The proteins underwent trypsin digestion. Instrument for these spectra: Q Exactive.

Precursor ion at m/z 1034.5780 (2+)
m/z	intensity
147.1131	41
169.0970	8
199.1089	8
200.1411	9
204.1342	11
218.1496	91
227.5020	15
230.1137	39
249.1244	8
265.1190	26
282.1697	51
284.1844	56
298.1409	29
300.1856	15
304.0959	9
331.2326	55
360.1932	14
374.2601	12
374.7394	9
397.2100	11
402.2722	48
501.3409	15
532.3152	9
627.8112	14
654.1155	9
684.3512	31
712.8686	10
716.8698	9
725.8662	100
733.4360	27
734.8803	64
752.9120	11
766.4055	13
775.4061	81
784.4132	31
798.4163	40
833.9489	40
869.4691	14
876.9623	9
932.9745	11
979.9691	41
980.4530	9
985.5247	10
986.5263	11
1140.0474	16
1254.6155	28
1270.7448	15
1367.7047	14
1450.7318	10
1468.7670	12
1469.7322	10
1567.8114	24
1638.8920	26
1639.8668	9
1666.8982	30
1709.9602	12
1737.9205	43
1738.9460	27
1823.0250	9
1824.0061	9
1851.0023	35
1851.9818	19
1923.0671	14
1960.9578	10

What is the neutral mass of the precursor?
2067.141 Da, calculated as (m/z − 1.00728) × 2.

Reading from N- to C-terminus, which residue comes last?
It is lysine (K).

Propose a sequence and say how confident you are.
#1 YTLTYRPSGSGALTVVALAK	0.99

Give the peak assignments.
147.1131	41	y1
169.0970	8	unknown
199.1089	8	unknown
200.1411	9	y2-H2O
204.1342	11	unknown
218.1496	91	y2
227.5020	15	unknown
230.1137	39	unknown
249.1244	8	unknown
265.1190	26	b2
282.1697	51	unknown
284.1844	56	unknown
298.1409	29	unknown
300.1856	15	unknown
304.0959	9	unknown
331.2326	55	y3
360.1932	14	b3-H2O
374.2601	12	unknown
374.7394	9	unknown
397.2100	11	unknown
402.2722	48	y4
501.3409	15	y5
532.3152	9	unknown
627.8112	14	b12++
654.1155	9	unknown
684.3512	31	b13++
712.8686	10	unknown
716.8698	9	unknown
725.8662	100	b14-H2O++
733.4360	27	unknown
734.8803	64	b14++
752.9120	11	unknown
766.4055	13	unknown
775.4061	81	b15-H2O++
784.4132	31	b15++
798.4163	40	b6
833.9489	40	b16++
869.4691	14	b17++
876.9623	9	unknown
932.9745	11	unknown
979.9691	41	unknown
980.4530	9	unknown
985.5247	10	unknown
986.5263	11	unknown
1140.0474	16	unknown
1254.6155	28	b12
1270.7448	15	y14
1367.7047	14	b13
1450.7318	10	b14-H2O
1468.7670	12	b14
1469.7322	10	unknown
1567.8114	24	b15
1638.8920	26	a16
1639.8668	9	unknown
1666.8982	30	b16
1709.9602	12	unknown
1737.9205	43	b17
1738.9460	27	unknown
1823.0250	9	unknown
1824.0061	9	unknown
1851.0023	35	b18
1851.9818	19	unknown
1923.0671	14	unknown
1960.9578	10	unknown

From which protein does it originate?
Lipoprotein (MXAN_2277, Q1DA25), residues 115 to 134.

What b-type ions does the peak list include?
b2, b6, b12, b13, b14, b15, b16, b17 and b18.

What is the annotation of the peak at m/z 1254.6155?
m/z 1254.6155: b12, the first 12 residues (YTLTYRPSGSGA), charge 1+.